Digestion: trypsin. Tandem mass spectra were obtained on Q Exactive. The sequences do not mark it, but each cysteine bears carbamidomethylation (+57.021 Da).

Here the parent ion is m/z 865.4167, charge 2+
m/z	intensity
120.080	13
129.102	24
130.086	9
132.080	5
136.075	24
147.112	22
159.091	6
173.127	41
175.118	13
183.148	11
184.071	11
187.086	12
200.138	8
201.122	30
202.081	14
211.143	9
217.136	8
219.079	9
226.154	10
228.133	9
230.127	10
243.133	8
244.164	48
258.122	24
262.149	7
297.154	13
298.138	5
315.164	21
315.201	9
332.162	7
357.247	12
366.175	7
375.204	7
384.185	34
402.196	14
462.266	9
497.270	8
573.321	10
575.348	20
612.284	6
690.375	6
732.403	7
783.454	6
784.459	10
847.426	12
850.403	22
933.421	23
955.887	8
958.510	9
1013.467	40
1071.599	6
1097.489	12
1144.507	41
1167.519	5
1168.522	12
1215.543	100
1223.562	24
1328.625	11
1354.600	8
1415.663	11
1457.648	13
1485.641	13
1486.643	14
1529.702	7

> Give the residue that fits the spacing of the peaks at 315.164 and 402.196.
Gap 87.032: serine (S), residue mass 87.032.

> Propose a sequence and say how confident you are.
{"SINSIAMYCDLSLSR": "confident, 99%"}

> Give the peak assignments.
136.075 imm. Y, 173.127 a2, 175.118 y1, 184.071 internal NS-H2O, 200.138 internal IN-CO, 201.122 b2, 202.081 internal NS, 228.133 internal IN, 262.149 y2, 297.154 b3-H2O, 298.138 b3-NH3, 315.164 b3, 384.185 b4-H2O, 402.196 b4, 462.266 y4, 497.270 b5-H2O, 575.348 y5, 690.375 y6, 850.403 y7, 1013.467 y8, 1144.507 y9, 1215.543 y10, 1328.625 y11, 1415.663 y12, 1529.702 y13

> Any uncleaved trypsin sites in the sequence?
None were missed.